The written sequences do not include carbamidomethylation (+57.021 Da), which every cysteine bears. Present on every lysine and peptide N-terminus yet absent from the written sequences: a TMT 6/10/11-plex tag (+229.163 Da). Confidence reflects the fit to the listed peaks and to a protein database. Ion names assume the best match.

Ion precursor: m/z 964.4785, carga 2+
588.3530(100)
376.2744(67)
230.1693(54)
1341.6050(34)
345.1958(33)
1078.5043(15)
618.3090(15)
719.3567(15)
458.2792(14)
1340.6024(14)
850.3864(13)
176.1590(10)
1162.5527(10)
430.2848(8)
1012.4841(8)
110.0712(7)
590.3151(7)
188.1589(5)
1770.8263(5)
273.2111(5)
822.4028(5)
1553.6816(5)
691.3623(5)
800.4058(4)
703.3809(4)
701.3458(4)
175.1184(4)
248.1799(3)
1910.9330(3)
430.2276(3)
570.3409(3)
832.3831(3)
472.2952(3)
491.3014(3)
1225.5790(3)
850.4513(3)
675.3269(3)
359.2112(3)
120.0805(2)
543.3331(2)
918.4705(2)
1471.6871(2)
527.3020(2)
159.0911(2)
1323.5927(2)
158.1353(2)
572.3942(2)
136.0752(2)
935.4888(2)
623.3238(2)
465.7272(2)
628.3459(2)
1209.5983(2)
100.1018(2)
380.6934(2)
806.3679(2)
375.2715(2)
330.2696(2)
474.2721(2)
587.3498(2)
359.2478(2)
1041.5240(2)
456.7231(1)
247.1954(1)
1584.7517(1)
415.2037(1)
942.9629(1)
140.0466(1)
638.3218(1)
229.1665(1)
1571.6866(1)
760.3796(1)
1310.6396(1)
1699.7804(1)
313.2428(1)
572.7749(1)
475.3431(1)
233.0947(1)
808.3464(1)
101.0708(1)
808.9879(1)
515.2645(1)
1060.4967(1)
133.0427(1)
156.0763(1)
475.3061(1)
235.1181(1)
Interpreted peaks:
ion	m/z
y1 +K	376.2744
y2 +D	491.3014
y3 +P	588.3530
y4 +D	703.3809
y5 +F	850.4513
y8 +MID	1209.5983
y9 +T	1310.6396
b1 +D	345.1958
b2 +L	458.2792
b3 +C	618.3090
b4 +T	719.3567
b7 +MID	1078.5043
b8 +F	1225.5790
b9 +D	1340.6024
y1-NH3	359.2478
y2-NH3	474.2721
y3-H2O	570.3409
b4-H2O	701.3458
b5-H2O	832.3831
b7-H2O	1060.4967
a2	430.2848
a3	590.3151
a4	691.3623
int. TM	233.0947
immonium F	120.0805
immonium C(cam)	133.0427
cleaved tag	230.1693
Putative peptide: DLCTMIDFDPDK, secure, 99%
Mods: only the fixed ones; Molecular formula: C78[13C]8H136N16[15N]2O27S2; Monoisotopic mass: 1926.9473 Da; Bonds covered: 9 of 11; Residues the ladder does not order: M5-D7

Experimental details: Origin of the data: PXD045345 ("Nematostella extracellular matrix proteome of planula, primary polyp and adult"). Sampled organism(s): Nematostella vectensis. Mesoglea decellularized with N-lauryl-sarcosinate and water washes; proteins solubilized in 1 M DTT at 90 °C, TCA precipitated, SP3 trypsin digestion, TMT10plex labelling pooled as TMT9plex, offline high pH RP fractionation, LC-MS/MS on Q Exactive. Conditions of this sample: material: decellularized mesoglea (extracellular matrix). The digesting enzyme was trypsin. Acquisition instrument: Q Exactive.